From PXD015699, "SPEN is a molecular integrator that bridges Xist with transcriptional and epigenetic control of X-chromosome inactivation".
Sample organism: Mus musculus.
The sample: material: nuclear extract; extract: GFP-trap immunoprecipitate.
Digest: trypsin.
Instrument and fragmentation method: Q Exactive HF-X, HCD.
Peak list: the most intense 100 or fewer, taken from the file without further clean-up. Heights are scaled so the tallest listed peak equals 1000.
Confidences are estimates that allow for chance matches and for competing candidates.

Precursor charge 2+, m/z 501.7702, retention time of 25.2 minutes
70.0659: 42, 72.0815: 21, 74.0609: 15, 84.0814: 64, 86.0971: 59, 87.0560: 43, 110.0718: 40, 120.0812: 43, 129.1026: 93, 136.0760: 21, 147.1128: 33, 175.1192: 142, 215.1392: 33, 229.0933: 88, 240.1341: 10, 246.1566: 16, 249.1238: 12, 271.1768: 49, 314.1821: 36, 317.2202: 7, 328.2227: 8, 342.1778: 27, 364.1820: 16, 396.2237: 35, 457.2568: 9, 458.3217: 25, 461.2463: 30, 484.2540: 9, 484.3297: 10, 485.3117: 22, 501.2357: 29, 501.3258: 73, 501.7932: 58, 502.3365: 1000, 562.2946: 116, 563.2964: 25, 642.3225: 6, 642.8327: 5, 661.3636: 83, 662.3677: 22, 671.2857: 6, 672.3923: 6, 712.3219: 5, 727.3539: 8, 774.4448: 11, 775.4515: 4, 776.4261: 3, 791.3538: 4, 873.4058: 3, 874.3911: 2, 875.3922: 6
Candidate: GGNLVTGTQR
Conf.: very high, 99%
Mods: none
Bonds covered: 5 of 9
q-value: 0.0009
From protein: Protein KHNYN (Khnyn, Q80U38)
Residues: 399-408
Measured neutral mass: 1001.526 Da
Order not fixed by the main ion series: G1-N3, G7-Q9
Interpreted peaks:
- y1+, 175.1192
- y5+, 562.2946
- b3+, 229.0933
- y6+, 661.3636
- immonium L/I, 86.0971
- a2+, 87.0560
- a4+, 314.1821
- y4+, 461.2463
- b4+, 342.1778
- y5+ 13C, 563.2964
- y6+ 13C, 662.3677
- immonium V, 72.0815
- immonium T, 74.0609
- y7+, 774.4448
- y7+ 13C, 775.4515